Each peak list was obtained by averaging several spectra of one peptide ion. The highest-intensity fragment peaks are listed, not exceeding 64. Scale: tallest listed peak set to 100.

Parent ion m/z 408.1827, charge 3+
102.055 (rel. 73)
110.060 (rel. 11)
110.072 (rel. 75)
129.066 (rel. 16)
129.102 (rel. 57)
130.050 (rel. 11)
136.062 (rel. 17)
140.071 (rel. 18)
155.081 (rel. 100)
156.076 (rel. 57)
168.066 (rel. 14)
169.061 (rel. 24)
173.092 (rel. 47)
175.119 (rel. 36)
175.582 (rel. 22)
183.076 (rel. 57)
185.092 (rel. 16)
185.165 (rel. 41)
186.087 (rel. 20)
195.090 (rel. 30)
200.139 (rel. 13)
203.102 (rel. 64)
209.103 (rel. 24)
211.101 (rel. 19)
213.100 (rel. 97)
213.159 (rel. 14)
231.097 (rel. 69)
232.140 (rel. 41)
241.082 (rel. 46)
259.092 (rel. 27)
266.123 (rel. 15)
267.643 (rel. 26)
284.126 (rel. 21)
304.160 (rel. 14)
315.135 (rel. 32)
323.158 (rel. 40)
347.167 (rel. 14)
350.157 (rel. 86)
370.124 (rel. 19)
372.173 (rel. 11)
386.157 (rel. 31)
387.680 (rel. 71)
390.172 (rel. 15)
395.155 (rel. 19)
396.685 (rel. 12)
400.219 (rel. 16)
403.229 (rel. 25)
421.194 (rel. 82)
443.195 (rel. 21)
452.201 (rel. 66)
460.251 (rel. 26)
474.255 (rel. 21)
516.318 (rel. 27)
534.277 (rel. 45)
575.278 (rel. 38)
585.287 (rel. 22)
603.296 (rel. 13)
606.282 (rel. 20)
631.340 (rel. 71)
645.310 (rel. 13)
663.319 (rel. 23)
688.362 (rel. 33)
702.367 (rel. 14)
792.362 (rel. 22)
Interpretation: EATEEELAHGH (0.99)
PTMs: none | Molecular formula: C50H75N15O21 | Explained intensity: 57% | Backbone bonds with an ion: 7 of 10 | From protein: FKBP-type peptidyl-prolyl cis-trans isomerase SlyD (slyD, P0A9K9) | Location: 141-151 | Species: Escherichia coli | Residues the ladder does not order: E1-E4
Explained peaks: 156.076 (y1), 213.100 (y2), 350.157 (y3), 175.582 (y3^2), 421.194 (y4), 211.101 (y4^2), 534.277 (y5), 267.643 (y5^2), 663.319 (y6), 792.362 (y7), 396.685 (y7^2), 195.090 (y2-H2O), 645.310 (y6-H2O), 323.158 (y6-H2O^2), 387.680 (y7-H2O^2), 452.201 (y8-H2O^2), 183.076 (b2-H2O), 284.126 (b3-H2O), 102.055 (a1), 173.092 (a2), 203.102 (int(TE-CO)), 209.103 (int(AH)), 231.097 (int(TE)), 241.082 (int(EE-H2O)), 259.092 (int(EE)), 266.123 (int(AHG)), 372.173 (int(EEL)), 110.072 (immonium H)

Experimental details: Material from Escherichia coli was analysed. MS/MS fragmentation: HCD.